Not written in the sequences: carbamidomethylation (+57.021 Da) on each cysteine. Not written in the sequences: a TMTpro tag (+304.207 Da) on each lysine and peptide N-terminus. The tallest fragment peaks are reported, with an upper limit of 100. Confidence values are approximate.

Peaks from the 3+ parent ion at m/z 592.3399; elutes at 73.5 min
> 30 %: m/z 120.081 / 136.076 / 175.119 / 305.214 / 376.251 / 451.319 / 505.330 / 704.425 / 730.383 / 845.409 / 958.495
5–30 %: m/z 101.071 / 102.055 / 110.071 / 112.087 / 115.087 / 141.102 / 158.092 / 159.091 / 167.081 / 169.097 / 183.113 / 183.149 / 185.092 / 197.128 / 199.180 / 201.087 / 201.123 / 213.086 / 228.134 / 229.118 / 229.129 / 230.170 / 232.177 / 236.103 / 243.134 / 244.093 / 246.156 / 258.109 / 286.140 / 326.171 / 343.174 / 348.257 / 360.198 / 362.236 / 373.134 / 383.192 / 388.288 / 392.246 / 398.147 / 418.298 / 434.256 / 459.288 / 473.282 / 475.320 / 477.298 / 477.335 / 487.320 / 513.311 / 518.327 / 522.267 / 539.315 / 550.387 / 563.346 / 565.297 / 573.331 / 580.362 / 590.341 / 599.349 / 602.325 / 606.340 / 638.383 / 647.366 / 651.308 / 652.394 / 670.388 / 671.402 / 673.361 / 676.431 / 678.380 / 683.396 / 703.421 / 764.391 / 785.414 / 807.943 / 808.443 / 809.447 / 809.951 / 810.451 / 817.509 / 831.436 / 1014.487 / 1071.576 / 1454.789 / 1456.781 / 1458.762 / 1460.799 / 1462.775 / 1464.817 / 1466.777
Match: ATNILLDGAELNAR
Match probability: 0.99
Modifications: only the fixed ones; Formula: C70[13C]7H132N20[15N]2O25; Error: +3.9 ppm; Explained intensity: 44%; Neutral mass: 1773.998 Da; Residues the ladder does not order: N3-I4
Peak annotations: y1 (175.119) | y2 (246.156) | y3 (360.198) | y4 (473.282) | y5 (602.325) | y6 (673.361) | y7 (730.383) | y8 (845.409) | y9 (958.495) | y10 (1071.576) | b1 (376.251) | b2 (477.298) | b4 (704.425) | b5 (817.509) | y1-NH3 (158.092) | y2-NH3 (229.129) | y3-NH3 (343.174) | b2-H2O (459.288) | b3-H2O (573.331) | a1 (348.257) | a3 (563.346) | a4 (676.431) | int DGA (244.093) | int GAE (258.109) | int LDG (286.140) | int DGAE (373.134) | imm. E (102.055) | imm. R-NH3 (112.087) | intact tag (305.214)

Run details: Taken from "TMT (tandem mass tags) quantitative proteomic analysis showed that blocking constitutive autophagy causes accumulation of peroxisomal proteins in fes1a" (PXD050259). Species: Arabidopsis thaliana. Conditions of this sample: material: seedlings; medium: MS solid medium. Protein digestion was performed with trypsin. MS instrument: Q Exactive HF | fragmentation: HCD.